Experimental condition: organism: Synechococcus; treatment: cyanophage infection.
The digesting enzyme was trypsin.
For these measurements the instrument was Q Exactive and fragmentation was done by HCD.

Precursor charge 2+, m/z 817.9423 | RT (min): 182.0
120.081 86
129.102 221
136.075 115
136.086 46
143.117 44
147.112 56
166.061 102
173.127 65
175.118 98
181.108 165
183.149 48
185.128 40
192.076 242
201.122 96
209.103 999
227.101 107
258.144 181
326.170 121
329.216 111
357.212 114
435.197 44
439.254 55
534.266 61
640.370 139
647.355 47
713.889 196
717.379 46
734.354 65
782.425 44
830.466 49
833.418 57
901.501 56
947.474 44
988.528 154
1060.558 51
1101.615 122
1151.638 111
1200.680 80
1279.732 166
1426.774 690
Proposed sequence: AHPEVISALQEAIEK (confidence 99%)
Chemical formula: C72H119N19O24; Calculated mass: 1633.8675 Da; Explained intensity: 69%; Bonds covered: 9 of 14; Precursor neutral mass: 1633.870 Da; Peptide ends: one end was not made by the enzyme
Peak identities: 129.102 y1-H2O, 147.112 y1, 173.127 int IS-CO, 181.108 a2, 185.128 int AL, 201.122 int IS, 209.103 b2, 227.101 int PE, 258.144 y2-H2O, 326.170 int PEV, 435.197 b4, 439.254 int PEVI, 534.266 b5, 647.355 b6, 713.889 y13^2, 717.379 y6, 782.425 y14^2, 830.466 y7, 901.501 y8, 988.528 y9, 1101.615 y10, 1200.680 y11, 1426.774 y13